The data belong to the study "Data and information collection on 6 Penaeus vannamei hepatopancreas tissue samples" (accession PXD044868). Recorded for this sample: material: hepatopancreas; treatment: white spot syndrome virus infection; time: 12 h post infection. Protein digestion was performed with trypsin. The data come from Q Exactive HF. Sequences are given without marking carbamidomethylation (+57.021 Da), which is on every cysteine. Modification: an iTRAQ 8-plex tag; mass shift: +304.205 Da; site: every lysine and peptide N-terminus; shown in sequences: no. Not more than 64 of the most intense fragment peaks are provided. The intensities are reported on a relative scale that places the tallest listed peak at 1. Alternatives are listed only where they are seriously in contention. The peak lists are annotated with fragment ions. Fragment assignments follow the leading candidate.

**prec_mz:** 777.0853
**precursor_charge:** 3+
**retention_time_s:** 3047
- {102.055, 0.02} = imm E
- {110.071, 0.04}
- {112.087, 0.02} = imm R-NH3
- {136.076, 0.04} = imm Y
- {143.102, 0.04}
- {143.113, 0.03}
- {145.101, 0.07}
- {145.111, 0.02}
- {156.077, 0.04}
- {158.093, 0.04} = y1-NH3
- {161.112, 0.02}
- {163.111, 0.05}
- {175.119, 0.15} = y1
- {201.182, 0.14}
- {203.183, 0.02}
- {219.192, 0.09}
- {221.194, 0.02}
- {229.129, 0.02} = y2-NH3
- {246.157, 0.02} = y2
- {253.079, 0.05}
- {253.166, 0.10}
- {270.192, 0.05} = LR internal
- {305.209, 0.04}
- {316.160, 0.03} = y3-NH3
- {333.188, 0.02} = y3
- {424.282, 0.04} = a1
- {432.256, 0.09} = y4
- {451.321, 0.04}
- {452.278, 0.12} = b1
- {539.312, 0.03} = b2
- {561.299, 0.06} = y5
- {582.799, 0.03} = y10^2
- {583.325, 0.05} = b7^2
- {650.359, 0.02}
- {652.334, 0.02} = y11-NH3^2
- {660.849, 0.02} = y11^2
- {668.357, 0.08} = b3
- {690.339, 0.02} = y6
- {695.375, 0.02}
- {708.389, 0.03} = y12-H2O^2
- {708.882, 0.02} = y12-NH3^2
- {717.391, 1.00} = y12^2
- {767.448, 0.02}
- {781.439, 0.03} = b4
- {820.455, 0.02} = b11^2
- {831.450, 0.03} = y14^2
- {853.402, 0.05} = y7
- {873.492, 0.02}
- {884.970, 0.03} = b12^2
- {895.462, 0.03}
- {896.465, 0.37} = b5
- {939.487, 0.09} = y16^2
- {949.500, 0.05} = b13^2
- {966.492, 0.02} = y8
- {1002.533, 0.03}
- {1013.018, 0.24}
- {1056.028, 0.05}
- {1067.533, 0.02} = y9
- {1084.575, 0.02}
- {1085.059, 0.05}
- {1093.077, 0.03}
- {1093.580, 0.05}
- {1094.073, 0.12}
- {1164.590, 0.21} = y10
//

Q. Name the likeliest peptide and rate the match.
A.
1. FSELDLRPTLYEEVSAR (prob. 0.99)

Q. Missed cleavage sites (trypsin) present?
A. No, none.

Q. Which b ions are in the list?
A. b1, b2, b3, b4, b5, b7, b11, b12 and b13.

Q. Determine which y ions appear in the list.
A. y1, y2, y3, y4, y5, y6, y7, y8, y9, y10, y11, y12, y14 and y16.

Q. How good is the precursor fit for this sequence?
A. Compared with the calculated m/z (777.0829), the error amounts to +3.1 ppm.